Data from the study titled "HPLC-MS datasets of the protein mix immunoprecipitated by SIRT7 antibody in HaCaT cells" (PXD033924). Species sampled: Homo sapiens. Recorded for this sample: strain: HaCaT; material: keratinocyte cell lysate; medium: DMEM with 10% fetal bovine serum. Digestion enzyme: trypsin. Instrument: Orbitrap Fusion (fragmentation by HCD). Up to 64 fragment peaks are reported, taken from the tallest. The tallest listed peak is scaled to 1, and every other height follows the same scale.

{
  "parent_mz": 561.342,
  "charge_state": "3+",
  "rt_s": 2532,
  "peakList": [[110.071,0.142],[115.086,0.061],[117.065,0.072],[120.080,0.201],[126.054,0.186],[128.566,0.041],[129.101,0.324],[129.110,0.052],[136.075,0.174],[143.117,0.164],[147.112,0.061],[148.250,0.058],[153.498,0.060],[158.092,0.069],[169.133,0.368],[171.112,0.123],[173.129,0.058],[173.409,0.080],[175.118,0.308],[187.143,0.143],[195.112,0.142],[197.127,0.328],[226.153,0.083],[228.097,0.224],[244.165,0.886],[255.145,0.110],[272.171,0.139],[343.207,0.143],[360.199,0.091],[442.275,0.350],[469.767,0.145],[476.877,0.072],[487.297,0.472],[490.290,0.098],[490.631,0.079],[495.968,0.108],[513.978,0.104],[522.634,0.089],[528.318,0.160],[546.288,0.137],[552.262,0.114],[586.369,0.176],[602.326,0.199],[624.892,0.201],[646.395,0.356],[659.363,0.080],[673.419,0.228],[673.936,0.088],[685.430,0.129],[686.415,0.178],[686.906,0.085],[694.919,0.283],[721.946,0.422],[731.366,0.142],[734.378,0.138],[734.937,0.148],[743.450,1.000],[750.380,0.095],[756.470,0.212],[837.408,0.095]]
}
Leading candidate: VPPPPPIAR[+0.9840]AVVPSKR (prob. 0.75); something unlisted (prob. 0.25)
Marked peaks: y1-NH3 158.092, a2 169.133, y1 175.118, b2 197.127, y4 487.297, b10-H2O++ 490.290, y14+++ 495.968, y15+++ 528.318, y5 586.369, y12++ 646.395, y6 685.430, y13++ 694.919, y14-NH3++ 734.937, y14++ 743.450, y7 756.470